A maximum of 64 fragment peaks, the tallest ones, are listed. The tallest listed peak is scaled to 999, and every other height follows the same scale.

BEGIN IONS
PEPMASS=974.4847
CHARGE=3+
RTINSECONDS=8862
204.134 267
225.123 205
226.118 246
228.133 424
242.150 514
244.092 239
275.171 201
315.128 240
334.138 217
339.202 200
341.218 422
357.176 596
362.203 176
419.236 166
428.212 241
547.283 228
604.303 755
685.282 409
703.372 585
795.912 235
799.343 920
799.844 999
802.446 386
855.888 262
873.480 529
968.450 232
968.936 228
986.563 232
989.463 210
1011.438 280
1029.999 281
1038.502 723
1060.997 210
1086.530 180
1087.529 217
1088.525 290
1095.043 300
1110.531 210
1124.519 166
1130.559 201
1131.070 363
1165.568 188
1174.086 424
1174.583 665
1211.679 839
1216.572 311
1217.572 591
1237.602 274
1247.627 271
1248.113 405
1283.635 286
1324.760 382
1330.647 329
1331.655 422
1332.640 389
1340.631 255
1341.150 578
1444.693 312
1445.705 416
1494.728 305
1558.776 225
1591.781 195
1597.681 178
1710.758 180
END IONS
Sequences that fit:
1) LQDAFSAIGQNADLDLPQIAVVGGQSAGK, carrying a potassium ion in place of a proton (+37.956 Da) at an undetermined site, probability 90%
Protein match: Dynamin-1 (Dnm1, P39053) | Location: 16-44 | Organism: Mus musculus
Peak identities:
204.134: y2
225.123: b2-NH3
226.118: int. PQ
242.150: b2
244.092: int. QD
275.171: y3
315.128: int. QDA
334.138: int. DAF
339.202: int. LPQ
357.176: b3
362.203: y4
428.212: b4
547.283: y6
604.303: y7
703.372: y8
795.912: y16^2
802.446: y9
873.480: y10
986.563: y11
1029.999: y21-NH3^2
1038.502: y21^2
1086.530: y22-NH3^2
1095.043: y22^2
1130.559: y23^2
1131.070: y23^2 13C
1165.568: y24-NH3^2
1174.086: y24^2
1174.583: y24^2 13C
1211.679: y13
1216.572: b12
1247.627: y25^2
1324.760: y14
1331.655: y27-H2O^2
1340.631: y27^2
1444.693: b14
1445.705: b14 13C
1597.681: b15
1710.758: b16

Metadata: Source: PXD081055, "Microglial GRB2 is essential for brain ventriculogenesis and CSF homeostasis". Material from Mus musculus was analysed. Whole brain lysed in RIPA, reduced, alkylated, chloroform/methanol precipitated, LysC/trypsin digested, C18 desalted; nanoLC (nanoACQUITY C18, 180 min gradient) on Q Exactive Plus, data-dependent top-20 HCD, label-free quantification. Recorded for this sample: material: whole brain; genotype: microglia-specific Grb2 knockout (Cx3cr1-Cre Grb2 fl/fl); health: hydrocephalus. Protein digestion was performed with trypsin. Fragmentation by HCD; spectra measured on Q Exactive Plus.